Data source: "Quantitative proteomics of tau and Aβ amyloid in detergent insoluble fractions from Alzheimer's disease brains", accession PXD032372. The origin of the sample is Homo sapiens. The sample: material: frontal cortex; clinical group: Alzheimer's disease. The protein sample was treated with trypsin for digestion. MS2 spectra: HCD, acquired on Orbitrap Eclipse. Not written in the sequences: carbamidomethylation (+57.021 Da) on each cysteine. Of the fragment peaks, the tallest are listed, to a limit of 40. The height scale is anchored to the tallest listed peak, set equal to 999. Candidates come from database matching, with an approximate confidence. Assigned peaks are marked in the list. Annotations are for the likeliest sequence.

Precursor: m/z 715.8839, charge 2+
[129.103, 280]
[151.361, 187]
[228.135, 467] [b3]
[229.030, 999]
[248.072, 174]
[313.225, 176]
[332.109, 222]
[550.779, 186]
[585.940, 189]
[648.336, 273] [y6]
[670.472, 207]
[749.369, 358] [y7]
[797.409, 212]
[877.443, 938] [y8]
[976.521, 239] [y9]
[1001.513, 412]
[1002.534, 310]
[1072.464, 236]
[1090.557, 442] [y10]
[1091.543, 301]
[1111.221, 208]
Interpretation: IGGLNVQTSESGLR
Probability correct: 90%
Mods: none | Formula: C59H103N19O22 | Explained intensity: 39% | Bonds covered: 6 of 13 | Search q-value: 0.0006 | Precursor neutral mass: 1429.753 Da | Stretches of unproven order: I1-G3, S9-R14